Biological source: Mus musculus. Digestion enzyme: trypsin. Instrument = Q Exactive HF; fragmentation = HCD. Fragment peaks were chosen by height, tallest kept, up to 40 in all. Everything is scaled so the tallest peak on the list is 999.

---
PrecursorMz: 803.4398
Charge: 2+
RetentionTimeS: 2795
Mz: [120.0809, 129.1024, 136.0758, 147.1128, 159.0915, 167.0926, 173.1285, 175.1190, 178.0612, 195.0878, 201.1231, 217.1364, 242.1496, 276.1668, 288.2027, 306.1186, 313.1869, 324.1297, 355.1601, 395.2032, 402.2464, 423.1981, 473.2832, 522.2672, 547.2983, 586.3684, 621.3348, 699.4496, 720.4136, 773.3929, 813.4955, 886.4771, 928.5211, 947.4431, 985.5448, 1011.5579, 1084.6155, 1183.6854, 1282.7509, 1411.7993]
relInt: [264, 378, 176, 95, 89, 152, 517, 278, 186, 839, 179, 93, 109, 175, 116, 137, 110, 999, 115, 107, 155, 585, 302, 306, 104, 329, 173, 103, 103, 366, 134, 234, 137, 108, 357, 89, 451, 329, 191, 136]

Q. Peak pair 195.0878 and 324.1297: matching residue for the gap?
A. The gap amounts to 129.0419; the matching residue is glutamate (E) at residue mass 129.0426.

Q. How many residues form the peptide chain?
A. The peptide is 14 residues long.

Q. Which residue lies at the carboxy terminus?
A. Arginine, symbol R.

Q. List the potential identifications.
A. GHEVVVVIPEVSWR
Assignment confidence: near certain

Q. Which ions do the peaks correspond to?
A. {"159.0915": "W immonium", "167.0926": "a2", "175.1190": "y1", "195.0878": "b2", "306.1186": "b3-H2O", "324.1297": "b3", "395.2032": "a4", "423.1981": "b4", "522.2672": "b5", "547.2983": "y4", "621.3348": "b6", "773.3929": "y6", "886.4771": "y7", "985.5448": "y8", "1084.6155": "y9", "1183.6854": "y10", "1282.7509": "y11", "1411.7993": "y12"}

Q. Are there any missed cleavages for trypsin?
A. There are none.

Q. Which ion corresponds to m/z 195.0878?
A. m/z: 195.0878 | Ion: b2 | Description: the first 2 residues (GH), charge 1+

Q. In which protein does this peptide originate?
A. UDP-glucuronosyltransferase (Ugt1a10, E9PXN7), residues 52 to 65.

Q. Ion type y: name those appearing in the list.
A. y1, y4, y6, y7, y8, y9, y10, y11 and y12.